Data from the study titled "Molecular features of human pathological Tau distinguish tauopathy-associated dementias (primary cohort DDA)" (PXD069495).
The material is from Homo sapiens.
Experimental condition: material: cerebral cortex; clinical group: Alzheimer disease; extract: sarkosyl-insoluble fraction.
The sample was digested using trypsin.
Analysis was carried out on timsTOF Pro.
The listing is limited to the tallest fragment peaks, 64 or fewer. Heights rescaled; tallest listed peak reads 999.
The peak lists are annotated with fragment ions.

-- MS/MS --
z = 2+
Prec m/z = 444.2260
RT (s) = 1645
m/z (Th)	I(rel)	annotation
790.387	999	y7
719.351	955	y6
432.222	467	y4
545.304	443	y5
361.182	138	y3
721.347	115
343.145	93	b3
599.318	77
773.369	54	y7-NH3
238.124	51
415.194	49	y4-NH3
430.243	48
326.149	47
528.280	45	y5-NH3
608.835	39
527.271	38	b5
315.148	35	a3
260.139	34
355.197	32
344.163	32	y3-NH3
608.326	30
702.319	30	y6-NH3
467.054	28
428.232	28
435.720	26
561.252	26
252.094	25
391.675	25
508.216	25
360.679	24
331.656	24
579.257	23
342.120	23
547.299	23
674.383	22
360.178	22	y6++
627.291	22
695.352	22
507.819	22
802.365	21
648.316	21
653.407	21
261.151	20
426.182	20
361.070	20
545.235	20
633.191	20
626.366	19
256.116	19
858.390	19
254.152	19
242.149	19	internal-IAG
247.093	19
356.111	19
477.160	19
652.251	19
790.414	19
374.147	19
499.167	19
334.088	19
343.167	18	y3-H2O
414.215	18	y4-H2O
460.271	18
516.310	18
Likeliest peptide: PAC[Propionamide]IAGER
Match confidence: confident
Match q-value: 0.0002
Specificity: one end was not made by the enzyme
Order not shown by the fragments: G6-R8